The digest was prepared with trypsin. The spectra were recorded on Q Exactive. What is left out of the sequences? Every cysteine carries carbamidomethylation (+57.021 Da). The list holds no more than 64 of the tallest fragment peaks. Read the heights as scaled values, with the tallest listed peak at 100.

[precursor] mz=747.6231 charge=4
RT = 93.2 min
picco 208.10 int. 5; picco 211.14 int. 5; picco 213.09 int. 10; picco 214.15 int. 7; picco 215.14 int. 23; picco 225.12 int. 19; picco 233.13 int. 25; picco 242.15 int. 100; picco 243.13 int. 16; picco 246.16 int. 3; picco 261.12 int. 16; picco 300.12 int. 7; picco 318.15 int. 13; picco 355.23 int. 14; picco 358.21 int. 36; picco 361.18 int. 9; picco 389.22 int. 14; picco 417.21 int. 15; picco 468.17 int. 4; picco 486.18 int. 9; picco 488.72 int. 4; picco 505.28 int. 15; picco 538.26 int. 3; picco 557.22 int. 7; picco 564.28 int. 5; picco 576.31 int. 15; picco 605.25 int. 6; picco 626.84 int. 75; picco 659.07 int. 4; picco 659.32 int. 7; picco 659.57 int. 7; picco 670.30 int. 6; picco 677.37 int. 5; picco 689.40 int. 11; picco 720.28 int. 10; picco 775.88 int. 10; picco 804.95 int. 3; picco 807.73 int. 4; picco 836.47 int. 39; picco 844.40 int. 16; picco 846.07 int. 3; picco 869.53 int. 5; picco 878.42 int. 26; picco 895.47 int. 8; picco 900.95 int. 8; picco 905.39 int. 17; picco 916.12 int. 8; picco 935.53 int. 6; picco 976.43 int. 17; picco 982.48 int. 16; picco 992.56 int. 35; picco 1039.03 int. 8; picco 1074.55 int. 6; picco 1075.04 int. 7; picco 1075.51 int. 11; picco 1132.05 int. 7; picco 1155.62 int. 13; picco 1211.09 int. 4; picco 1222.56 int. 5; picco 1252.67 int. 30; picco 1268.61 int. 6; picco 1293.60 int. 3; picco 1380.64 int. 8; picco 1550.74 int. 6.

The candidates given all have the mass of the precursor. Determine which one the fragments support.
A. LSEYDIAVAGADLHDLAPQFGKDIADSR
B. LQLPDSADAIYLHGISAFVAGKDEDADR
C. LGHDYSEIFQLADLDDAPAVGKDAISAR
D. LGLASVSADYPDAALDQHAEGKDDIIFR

LQLPDSADAIYLHGISAFVAGKDEDADR, labeled B. Totals of matched b and y ions: 0 for A, 27 for B, 1 for C and 3 for D.

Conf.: confident, 99%
Peak labels:
mz,ion
242.15,b2
878.42,y25³⁺
225.12,b2-NH3
976.43,y9
905.39,y8
844.40,y16²⁺
982.48,y18²⁺
389.22,internal AFVA
355.23,b3
1075.51,y10
720.28,y6
213.09,internal PD
775.88,y15²⁺
361.18,y3
486.18,internal PDSAD
1380.64,y13
900.95,y17²⁺
1039.03,y19²⁺
916.12,y26³⁺
659.57,y25⁴⁺ iso2
214.15,a2
659.32,y25⁴⁺ iso1
557.22,internal PDSADA
300.12,internal PDS
1132.05,y21²⁺
1550.74,y15
1074.55,y20²⁺
605.25,y5
1268.61,y24²⁺
1222.56,y11
211.14,internal LP
807.73,y23³⁺
1211.09,y23²⁺
488.72,y9²⁺
659.07,y25⁴⁺
538.26,y10²⁺
846.07,y24³⁺
1293.60,y12
Probably mixed in: IEPYGVFLAFPGGK [z=2] - b2 243.13, y4 358.21, y5 505.28, y6 576.31, y7 689.40, y8 836.47, y9 935.53, y10 992.56, y11 1155.62, y12 1252.67